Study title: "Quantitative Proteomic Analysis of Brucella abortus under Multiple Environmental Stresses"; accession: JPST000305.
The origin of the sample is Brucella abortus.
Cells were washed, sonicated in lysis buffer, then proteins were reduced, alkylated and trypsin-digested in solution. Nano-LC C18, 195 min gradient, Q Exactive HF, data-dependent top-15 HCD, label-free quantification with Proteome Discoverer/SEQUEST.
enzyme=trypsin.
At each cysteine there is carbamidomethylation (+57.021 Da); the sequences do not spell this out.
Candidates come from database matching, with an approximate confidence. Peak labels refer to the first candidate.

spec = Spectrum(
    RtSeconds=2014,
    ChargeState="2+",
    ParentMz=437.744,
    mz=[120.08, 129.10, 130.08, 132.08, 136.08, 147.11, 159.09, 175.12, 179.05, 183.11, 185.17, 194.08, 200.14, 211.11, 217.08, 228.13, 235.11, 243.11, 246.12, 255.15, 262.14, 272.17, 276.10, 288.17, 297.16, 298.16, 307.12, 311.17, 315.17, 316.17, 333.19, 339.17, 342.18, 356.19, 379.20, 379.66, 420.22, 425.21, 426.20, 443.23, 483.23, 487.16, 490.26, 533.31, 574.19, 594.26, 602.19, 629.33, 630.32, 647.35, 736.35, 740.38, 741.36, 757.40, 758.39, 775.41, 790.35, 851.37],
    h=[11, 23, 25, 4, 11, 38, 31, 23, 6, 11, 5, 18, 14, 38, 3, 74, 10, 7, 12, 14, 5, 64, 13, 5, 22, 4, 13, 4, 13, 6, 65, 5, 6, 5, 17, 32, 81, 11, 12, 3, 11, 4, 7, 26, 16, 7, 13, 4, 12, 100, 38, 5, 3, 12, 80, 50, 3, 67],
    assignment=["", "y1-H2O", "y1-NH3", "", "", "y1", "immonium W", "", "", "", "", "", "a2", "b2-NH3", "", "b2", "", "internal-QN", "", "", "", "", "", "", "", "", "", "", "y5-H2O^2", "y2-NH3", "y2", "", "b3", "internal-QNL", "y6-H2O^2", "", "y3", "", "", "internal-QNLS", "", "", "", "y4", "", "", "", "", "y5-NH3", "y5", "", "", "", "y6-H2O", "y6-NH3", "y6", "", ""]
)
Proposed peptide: VQNLSWK
Estimated probability: 0.99
PTMs: none | Bonds covered: 6 of 6 | Source protein: Iron-sulfur cluster-binding protein (BruAb1_0385, Q57F01) | Protein positions: 361-367 | Taxon: Brucella abortus | Neutral mass: 873.473 Da